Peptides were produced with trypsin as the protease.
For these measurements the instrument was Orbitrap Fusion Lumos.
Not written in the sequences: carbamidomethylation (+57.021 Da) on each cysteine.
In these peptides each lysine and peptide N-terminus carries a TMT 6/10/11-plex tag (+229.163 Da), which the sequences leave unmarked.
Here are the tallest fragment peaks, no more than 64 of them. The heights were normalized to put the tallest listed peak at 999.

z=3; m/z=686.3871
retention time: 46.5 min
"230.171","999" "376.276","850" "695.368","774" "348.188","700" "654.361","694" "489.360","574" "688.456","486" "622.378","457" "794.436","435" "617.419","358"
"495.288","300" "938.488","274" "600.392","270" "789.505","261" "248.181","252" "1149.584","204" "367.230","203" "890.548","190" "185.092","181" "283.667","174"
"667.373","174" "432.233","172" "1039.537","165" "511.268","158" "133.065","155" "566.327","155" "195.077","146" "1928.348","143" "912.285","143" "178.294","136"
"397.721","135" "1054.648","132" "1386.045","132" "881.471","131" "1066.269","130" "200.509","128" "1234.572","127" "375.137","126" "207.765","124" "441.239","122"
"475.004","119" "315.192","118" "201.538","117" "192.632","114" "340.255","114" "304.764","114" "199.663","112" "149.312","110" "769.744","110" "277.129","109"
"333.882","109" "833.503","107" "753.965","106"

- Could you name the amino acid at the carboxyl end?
  K, that is, lysine.

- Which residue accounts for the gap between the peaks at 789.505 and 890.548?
  Taking the difference yields 101.043, in agreement with threonine (T), residue mass 101.048.

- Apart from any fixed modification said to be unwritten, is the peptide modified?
  No modification to report.

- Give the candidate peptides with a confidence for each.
  1. HQAEVSGTQTTAQLK [confident]

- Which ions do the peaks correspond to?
  230.171 is intact tag, 283.667 is b3^2+, 348.188 is b4^2+, 367.230 is b1, 376.276 is y1, 397.721 is b5^2+, 432.233 is b6-H2O^2+, 441.239 is b6^2+, 489.360 is y2, 495.288 is b2, 511.268 is b8-H2O^2+, 566.327 is b3, 600.392 is y3-NH3, 617.419 is y3, 667.373 is a4, 688.456 is y4, 695.368 is b4, 789.505 is y5, 794.436 is b5, 881.471 is b6, 890.548 is y6, 938.488 is b7, 1039.537 is b8, 1149.584 is b9-H2O

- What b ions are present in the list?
  b1, b2, b3, b4, b5, b6, b7 and b8.